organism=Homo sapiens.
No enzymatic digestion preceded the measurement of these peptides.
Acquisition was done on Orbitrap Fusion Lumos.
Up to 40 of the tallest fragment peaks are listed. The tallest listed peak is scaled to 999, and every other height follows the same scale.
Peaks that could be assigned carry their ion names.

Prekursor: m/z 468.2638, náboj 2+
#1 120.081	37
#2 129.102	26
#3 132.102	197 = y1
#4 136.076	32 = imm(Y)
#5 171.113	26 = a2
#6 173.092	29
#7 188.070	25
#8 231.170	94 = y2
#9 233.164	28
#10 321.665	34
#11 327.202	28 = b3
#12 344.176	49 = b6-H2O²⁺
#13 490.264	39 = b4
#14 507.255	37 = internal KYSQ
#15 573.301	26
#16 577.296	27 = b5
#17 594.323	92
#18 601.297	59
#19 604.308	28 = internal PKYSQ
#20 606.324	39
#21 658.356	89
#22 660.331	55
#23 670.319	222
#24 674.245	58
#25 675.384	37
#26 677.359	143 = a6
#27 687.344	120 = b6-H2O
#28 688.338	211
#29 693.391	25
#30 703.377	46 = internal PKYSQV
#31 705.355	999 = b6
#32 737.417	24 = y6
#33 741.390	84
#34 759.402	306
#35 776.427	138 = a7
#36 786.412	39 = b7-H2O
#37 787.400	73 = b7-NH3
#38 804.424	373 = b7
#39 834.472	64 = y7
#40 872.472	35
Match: TPKYSQVL
Estimated probability: 0.99
Competing matches: none found
Molecular formula: C43H70N10O13
Calculated monoisotopic mass: 934.5124 Da
Share of listed intensity explained: 63%
Bond coverage: 7 of 7
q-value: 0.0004
Source protein: DNA repair protein XRCC1 (XRCC1, P18887)
Residues: 367-374
Protein's organism: Homo sapiens
Order not fixed by the main ion series: none